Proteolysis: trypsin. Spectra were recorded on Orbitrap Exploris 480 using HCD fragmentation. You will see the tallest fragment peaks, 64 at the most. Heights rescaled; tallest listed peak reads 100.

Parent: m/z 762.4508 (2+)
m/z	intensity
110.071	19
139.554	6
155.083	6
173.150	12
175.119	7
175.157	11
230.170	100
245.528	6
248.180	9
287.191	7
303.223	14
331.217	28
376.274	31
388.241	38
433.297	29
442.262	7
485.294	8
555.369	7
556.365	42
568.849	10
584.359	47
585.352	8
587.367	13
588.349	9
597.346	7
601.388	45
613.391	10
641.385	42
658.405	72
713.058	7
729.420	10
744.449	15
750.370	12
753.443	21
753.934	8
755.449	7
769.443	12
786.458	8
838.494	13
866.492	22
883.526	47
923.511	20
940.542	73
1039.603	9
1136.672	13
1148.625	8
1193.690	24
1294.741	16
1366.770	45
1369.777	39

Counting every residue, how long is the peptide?
Its length is 12 residues.

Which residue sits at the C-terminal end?
Lysine (K)

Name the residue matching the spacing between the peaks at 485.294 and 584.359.
Observed difference: 99.065. Matching residue: valine (V). Residue mass: 99.068.

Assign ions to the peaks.
y1 (376.274), y2 (433.297), y4 (601.388), y5 (658.405), y6 (786.458), y7 (883.526), y7++ (442.262), y8 (940.542), y9 (1039.603), y10 (1136.672), y11 (1193.690), y11++ (597.346), b1 (331.217), b2 (388.241), b3 (485.294), b4 (584.359), b5 (641.385), b7 (866.492), b8 (923.511), b11 (1148.625), y6-NH3 (769.443), a1 (303.223), a4 (556.365), a5 (613.391), a7 (838.494), prec-H2O++ (753.443), prec-NH3++ (753.934), internal-GP (155.083), cleaved tag (230.170)

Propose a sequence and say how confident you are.
(+229.16)-TGPVGPQGPAGK(+229.16)
Probability correct: 99%
Next best: -

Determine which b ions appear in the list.
b1, b2, b3, b4, b5, b7, b8 and b11.